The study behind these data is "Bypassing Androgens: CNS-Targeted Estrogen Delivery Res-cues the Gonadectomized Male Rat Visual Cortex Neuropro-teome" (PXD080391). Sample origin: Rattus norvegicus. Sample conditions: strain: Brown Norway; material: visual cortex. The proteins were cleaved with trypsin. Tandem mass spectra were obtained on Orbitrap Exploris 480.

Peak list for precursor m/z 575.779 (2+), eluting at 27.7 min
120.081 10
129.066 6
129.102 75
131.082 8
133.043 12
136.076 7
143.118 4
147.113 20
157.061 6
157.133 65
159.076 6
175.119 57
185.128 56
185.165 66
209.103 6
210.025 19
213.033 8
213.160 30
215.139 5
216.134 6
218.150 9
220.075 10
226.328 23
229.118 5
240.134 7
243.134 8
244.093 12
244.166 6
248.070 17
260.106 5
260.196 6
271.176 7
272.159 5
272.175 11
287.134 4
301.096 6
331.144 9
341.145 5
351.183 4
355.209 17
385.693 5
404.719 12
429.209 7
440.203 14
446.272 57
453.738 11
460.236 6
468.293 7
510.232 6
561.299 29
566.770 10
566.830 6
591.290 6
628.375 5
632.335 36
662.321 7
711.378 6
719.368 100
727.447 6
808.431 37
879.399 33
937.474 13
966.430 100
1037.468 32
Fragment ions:
175.12 y1 +R
446.27 y4 +GTI
561.30 y5 +D
632.34 y6 +A
719.37 y7 +S
879.40 y8 +C[Carbamidomethyl]
440.20 y8^2
966.43 y9 +S
1037.47 y10 +A
185.13 b2 +LA
272.16 b3 +S
271.18 y2-NH3
351.18 y7-H2O^2
510.23 y10-H2O^2
157.13 a2
244.17 a3
566.77 prec-H2O^2
131.08 internal AS-CO
159.08 internal AS
215.14 internal TI
220.08 internal SC[Carbamidomethyl]-CO
244.09 internal ADG
248.07 internal SC[Carbamidomethyl]
133.04 imm C(cam)
Best hit: LASC[Carbamidomethyl]SADGTIR (confidence 0.99)
Theoretical neutral mass: 1149.5448 Da | Share of listed intensity explained: 57% | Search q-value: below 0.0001 | Precursor neutral mass: 1149.543 Da
Likely also present: VIEPNEIHAK, charge 2, m/z 575.32; its peaks: y1 147.11, b2 213.16, y2 218.15, y3 355.21, y4 468.29, y6 711.38, y7 808.43, y8 937.47